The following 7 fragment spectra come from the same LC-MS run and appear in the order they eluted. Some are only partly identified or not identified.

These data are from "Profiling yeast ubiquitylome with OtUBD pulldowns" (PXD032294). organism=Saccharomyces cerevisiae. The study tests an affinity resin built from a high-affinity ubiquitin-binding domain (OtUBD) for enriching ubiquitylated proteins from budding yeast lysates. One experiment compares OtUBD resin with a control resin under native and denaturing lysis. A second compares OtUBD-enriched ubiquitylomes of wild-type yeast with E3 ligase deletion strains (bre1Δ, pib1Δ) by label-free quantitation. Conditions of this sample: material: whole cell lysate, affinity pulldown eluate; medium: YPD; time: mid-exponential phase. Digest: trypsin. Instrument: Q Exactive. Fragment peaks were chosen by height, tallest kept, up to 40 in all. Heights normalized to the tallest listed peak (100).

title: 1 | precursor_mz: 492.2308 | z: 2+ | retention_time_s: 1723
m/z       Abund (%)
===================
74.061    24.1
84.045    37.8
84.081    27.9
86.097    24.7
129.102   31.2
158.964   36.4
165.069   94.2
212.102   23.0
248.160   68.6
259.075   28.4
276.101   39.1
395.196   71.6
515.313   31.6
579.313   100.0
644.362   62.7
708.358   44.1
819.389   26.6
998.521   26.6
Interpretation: M[Oxidation]QEAIM[Oxidation]TK
Assignment confidence: 0.99
Mods: oxidation on M1 and oxidation on M6; Calculated monoisotopic mass: 982.4464 Da; Matched intensity: 76%; Precursor neutral mass: 982.447 Da
Fragment annotation: 248.160 (y2 +TK), 395.196 (y3 +M[Oxidation]), 579.313 (y5 +AI), 708.358 (y6 +E), 276.101 (b2 +M[Oxidation]Q), 129.102 (y1-H2O), 644.362 (y6-CH4SO), 819.389 (y7-NH3), 212.102 (b2-CH4SO), 259.075 (b2-NH3), 74.061 (T immonium), 84.045 (E-H2O immonium), 84.081 (K-NH3 immonium), 86.097 (L/I immonium)

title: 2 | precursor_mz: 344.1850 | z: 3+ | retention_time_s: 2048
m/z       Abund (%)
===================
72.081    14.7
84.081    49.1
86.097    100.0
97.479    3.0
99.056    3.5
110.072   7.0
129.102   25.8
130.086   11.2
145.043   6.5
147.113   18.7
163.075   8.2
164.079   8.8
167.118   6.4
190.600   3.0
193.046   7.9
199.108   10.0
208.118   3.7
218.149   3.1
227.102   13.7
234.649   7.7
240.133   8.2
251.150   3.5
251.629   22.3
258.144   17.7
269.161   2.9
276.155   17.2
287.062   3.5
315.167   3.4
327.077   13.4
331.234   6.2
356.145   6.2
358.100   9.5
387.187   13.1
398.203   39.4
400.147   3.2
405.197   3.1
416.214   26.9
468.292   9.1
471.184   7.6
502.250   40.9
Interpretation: KGETLPEEK
Assignment confidence: 0.99
Mods: none; Calculated monoisotopic mass: 1029.5342 Da; Matched intensity: 74%; Precursor neutral mass: 1029.533 Da
Fragment annotation: 147.113 (y1 +K), 276.155 (y2 +E), 405.197 (y3 +E), 502.250 (y4 +P), 251.629 (y4 2+), 315.167 (b3 +KGE), 416.214 (b4 +T), 129.102 (y1-H2O), 130.086 (y1-NH3), 258.144 (y2-H2O), 387.187 (y3-H2O), 398.203 (b4-H2O), 199.108 (internal PE-CO), 227.102 (internal PE), 356.145 (internal PEE), 84.081 (K-NH3 immonium), 86.097 (L/I immonium)

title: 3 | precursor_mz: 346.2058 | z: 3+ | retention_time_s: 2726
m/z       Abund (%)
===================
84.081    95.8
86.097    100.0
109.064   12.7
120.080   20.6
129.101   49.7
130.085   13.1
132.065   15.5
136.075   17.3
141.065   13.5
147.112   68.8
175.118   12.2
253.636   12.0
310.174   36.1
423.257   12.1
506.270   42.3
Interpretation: KKLDELYK
Assignment confidence: 0.55
Other candidates: KSIEVGIYK (0.30)
Different peptides fit this precursor.
Precursor neutral mass: 1035.596 Da
Fragment annotation (best match): 147.112 (y1 +K), 310.174 (y2 +Y), 423.257 (y3 +L), 129.101 (b2 2+ +KK), 130.085 (y1-NH3), 84.081 (K-NH3 immonium), 86.097 (L/I immonium), 136.075 (Y immonium)

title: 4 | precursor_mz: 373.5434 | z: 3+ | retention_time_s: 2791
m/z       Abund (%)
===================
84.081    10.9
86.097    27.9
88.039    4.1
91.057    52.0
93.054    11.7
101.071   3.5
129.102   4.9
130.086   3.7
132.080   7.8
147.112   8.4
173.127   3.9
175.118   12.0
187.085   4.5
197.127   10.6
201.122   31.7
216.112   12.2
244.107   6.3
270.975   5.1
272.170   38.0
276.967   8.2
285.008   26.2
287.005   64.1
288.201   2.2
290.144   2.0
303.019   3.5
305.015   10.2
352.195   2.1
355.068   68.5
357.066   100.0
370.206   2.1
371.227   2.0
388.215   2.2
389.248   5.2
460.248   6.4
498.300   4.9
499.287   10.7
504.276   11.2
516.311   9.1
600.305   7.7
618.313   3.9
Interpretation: KGTTIGTGLDR
Assignment confidence: 0.90
Mods: none; Calculated monoisotopic mass: 1117.6091 Da; Matched intensity: 13%; Precursor neutral mass: 1117.608 Da
Fragment annotation: 175.118 (y1 +R), 290.144 (y2 +D), 460.248 (y4 +GL), 618.313 (y6 +GT), 388.215 (b4), 600.305 (y6-H2O), 370.206 (b4-H2O), 84.081 (K-NH3 immonium), 86.097 (L/I immonium), 88.039 (D immonium)

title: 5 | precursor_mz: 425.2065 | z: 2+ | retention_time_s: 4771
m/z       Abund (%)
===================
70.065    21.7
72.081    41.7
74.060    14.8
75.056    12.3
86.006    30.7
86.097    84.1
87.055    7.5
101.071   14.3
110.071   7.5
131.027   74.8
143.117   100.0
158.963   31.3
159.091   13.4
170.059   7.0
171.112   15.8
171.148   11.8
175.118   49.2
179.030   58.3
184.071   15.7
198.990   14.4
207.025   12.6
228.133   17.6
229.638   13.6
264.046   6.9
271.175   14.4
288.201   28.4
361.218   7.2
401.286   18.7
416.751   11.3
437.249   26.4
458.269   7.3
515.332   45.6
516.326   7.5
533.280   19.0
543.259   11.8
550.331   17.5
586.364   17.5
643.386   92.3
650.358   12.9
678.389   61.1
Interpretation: GC[Methylthio]GANILR
Assignment confidence: 0.99
Mods: methylthio (MMTS) blocking on C2; Calculated monoisotopic mass: 848.3997 Da; Matched intensity: 40%; Precursor neutral mass: 848.398 Da
Fragment annotation: 175.118 (y1 +R), 288.201 (y2 +L), 401.286 (y3 +I), 515.332 (y4 +N), 586.364 (y5 +A), 643.386 (y6 +G), 207.025 (b2 +GC[Methylthio]), 264.046 (b3 +G), 271.175 (y2-NH3), 179.030 (a2), 86.097 (L/I immonium), 87.055 (N immonium)

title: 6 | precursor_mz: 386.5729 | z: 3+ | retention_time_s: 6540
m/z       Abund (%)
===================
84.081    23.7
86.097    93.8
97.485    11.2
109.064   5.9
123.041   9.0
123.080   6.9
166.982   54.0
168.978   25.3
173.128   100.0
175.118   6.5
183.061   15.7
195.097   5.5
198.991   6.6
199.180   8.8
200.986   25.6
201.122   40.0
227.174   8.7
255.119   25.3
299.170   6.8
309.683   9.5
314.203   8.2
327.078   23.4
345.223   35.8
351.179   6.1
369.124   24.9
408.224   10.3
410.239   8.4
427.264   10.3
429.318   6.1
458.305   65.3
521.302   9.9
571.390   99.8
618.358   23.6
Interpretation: KQGLLPLNFK
Assignment confidence: 0.60
Precursor neutral mass: 1156.697 Da
Fragment annotation: 408.224 (y3 +NFK), 521.302 (y4 +L), 618.358 (y5 +P), 309.683 (y5 2+), 427.264 (b4), 410.239 (b4-NH3), 299.170 (internal QGL), 84.081 (K-NH3 immonium), 86.097 (L/I immonium)

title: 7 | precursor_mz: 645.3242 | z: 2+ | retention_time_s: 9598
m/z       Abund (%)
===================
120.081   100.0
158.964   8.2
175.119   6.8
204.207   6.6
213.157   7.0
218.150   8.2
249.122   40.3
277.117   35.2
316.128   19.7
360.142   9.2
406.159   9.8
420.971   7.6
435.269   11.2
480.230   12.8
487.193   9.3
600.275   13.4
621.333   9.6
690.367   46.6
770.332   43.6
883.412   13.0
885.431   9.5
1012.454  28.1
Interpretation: [Gln->pyro-Glu]-QGFGNLPIC[Methylthio]IAK
Assignment confidence: 0.90
Mods: cyclisation to pyroglutamate on the N-terminus and methylthio (MMTS) blocking on C9; Calculated monoisotopic mass: 1288.6308 Da; Matched intensity: 48%; Precursor neutral mass: 1288.634 Da
Fragment annotation: 218.150 (y2 +AK), 480.230 (y4 +C[Methylthio]I), 690.367 (y6 +PI), 316.128 (b3 +[Gln->pyro-Glu]-QGF), 487.193 (b5 +GN), 600.275 (b6 +L), 360.142 (internal PIC[Methylthio]), 120.081 (F immonium)